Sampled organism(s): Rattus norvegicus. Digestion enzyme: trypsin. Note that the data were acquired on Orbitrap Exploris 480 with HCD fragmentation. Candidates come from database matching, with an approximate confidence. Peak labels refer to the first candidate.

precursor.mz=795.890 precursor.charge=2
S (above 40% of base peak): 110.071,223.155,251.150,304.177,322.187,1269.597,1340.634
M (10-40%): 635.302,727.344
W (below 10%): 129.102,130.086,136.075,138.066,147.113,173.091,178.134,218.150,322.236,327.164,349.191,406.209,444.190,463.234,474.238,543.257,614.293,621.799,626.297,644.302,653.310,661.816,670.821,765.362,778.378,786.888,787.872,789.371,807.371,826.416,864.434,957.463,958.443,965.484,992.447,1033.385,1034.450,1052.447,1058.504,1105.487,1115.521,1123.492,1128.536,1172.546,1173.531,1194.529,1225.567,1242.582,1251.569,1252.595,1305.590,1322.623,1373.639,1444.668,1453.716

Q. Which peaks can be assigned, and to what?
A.
147.113,y1
218.150,y2
349.191,y3
406.209,y4
463.234,y5
626.297,y6
727.344,y7
826.416,y8
957.463,y9
1058.504,y10
1115.521,y11
1172.546,y12
1269.597,y13
635.302,y13^2
1340.634,y14
670.821,y14^2
1453.716,y15
251.150,b2
322.187,b3
864.434,b9
965.484,b10
1242.582,b13
621.799,b13^2
1373.639,b14
1444.668,b15
129.102,y1-18
130.086,y1-17
1322.623,y14-18
661.816,y14-18^2
304.177,b3-18
474.238,b10-18^2
223.155,a2
786.888,parent-18^2
444.190,PGGTM internal
543.257,PGGTMV internal
110.071,Imm-H
136.075,Imm-Y

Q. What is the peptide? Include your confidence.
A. HLAPGGTMVTYGGMAK
Estimated probability: 99%

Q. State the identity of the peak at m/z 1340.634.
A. m/z 1340.634: y14, the last 14 residues (APGGTMVTYGGMAK), charge 1+.

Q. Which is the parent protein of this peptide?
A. Enoyl-[acyl-carrier-protein] reductase, mitochondrial (Mecr, Q9Z311), residues 275 to 290.

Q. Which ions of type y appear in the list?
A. y1, y2, y3, y4, y5, y6, y7, y8, y9, y10, y11, y12, y13, y14 and y15.

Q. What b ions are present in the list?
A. b2, b3, b9, b10, b13, b14 and b15.